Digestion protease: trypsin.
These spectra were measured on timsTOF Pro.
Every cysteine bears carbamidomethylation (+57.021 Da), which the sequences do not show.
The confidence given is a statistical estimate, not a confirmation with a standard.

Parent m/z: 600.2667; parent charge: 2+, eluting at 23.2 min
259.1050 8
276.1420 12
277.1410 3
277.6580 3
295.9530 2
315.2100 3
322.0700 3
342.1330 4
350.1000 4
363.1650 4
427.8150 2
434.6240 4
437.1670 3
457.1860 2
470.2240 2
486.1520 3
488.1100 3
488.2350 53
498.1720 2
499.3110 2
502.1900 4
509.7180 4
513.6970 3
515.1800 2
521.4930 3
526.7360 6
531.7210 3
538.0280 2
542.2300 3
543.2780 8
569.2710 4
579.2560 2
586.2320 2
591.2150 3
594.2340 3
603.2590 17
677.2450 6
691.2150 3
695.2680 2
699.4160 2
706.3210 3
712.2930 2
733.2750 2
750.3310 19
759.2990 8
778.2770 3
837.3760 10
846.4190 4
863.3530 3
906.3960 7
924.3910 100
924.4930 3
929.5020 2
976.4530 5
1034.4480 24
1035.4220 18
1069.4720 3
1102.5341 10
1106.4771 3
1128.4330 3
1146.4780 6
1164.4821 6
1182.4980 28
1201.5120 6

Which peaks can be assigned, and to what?
488.2350 -> y4; 603.2590 -> y5; 750.3310 -> y6; 837.3760 -> y7; 526.7360 -> y9^2+; 363.1650 -> b3; 712.2930 -> b6; 924.3910 -> b8; 470.2240 -> y4-H2O; 586.2320 -> y5-NH3; 906.3960 -> y8-H2O; 1034.4480 -> y9-H2O; 259.1050 -> b2-NH3; 579.2560 -> b5-H2O; 695.2680 -> b6-NH3; 1035.4220 -> b9-H2O; 437.1670 -> internal SSFD

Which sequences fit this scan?
FQSSFDPDEK, 99%

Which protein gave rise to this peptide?
Cytochrome c-type biogenesis protein CcsB (SAMN05444388_11031, A0A1M5SLW5), residues 408 to 417; it is shared, with other genes numbering 1.

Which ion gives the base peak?
m/z 924.3910 is b8: the first 8 residues (FQSSFDPD), charge 1+.

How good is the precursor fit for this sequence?
The computed m/z is 600.2644; the error is therefore +3.8 ppm.

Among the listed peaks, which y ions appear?
y4, y5, y6, y7 and y9.